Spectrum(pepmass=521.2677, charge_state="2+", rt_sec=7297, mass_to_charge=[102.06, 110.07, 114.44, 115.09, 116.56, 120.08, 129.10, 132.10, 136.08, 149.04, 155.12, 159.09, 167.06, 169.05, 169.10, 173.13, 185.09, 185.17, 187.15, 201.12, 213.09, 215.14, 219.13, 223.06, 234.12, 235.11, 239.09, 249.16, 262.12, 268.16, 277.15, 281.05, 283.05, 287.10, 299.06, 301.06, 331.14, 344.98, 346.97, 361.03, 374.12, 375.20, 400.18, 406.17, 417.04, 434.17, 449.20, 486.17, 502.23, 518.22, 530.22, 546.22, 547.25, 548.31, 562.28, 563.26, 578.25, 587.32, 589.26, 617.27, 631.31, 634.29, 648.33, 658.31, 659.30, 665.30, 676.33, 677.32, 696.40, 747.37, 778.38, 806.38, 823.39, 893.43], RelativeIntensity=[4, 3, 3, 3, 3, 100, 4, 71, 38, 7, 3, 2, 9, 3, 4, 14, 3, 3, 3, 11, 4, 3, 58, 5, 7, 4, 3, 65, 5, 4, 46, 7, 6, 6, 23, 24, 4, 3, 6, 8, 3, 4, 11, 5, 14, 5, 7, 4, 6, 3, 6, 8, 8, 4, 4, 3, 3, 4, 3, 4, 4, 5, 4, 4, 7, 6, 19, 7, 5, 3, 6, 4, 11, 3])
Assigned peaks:
* 132.10 = y1
* 219.13 = y2
* 277.15 = b2
* 562.28 = b5
* 676.33 = b6
* 823.39 = b7
* 201.12 = y2-H2O
* 578.25 = y5-NH3
* 634.29 = y6-H2O
* 747.37 = y7-H2O
* 658.31 = b6-H2O
* 659.30 = b6-NH3
* 806.38 = b7-NH3
* 249.16 = a2
* 648.33 = a6
* 234.12 = internal-NF-CO
* 235.11 = internal-FS
* 262.12 = internal-NF
* 287.10 = internal-GDN
* 400.18 = internal-LGDN
* 434.17 = internal-GDNF
* 449.20 = internal-YLGD
* 120.08 = F immonium
* 136.08 = Y immonium
Top candidate: LYLGDNFSL
Probability: 99%
Could also be: none
PTMs: none | Chemical formula: C49H72N10O15 | Error: +2.9 ppm | Explained intensity: 64% | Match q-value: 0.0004 | Stretches of unproven order: L1-Y2, L3-D5

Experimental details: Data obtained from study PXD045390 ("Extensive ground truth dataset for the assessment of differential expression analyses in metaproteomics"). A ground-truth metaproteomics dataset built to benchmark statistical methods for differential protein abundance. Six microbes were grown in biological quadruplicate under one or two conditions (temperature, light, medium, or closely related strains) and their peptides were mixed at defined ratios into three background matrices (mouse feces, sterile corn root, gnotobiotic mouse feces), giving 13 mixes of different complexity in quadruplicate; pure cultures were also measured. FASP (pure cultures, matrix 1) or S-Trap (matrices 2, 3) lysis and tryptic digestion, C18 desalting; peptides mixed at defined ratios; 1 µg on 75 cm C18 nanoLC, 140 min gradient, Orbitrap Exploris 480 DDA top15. The enzyme used for digestion was trypsin. The spectra come from Orbitrap Exploris 480, and fragmentation was by HCD.